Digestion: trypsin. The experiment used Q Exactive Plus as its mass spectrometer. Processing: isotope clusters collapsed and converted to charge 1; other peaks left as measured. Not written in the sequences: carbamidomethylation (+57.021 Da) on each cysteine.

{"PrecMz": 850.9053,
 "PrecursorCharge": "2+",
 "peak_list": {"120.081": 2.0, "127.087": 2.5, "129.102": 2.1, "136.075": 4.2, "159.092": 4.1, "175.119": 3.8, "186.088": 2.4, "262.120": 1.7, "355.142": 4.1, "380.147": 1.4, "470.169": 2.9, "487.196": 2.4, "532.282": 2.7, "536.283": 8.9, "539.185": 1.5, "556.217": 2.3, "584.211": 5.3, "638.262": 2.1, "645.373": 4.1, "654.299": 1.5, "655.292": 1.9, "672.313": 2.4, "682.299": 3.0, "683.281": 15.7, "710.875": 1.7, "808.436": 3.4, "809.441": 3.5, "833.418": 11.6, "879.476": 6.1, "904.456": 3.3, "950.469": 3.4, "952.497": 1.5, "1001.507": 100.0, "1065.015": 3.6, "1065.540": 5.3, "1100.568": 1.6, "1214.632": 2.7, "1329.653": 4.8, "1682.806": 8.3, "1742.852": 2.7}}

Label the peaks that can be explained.
y1 = 175.119, y4 = 536.283, y7 = 833.418, y8 = 904.456, y9 = 1001.507, y10 = 1100.568, y11 = 1214.632, y12 = 1329.653, b2 = 186.088, b4 = 487.196, b3-NH3 = 355.142, b4-NH3 = 470.169, b5-NH3 = 584.211, b6-H2O = 682.299, b6-NH3 = 683.281, immonium Y = 136.075, immonium W = 159.092

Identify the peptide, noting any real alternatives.
1) QGWDNVPAPAEPTYR (high, 99%)

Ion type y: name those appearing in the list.
y1, y4, y7, y8, y9, y10, y11 and y12.

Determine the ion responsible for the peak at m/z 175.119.
Peak at m/z 175.119, assigned y1: the last residue (R), charge 1+.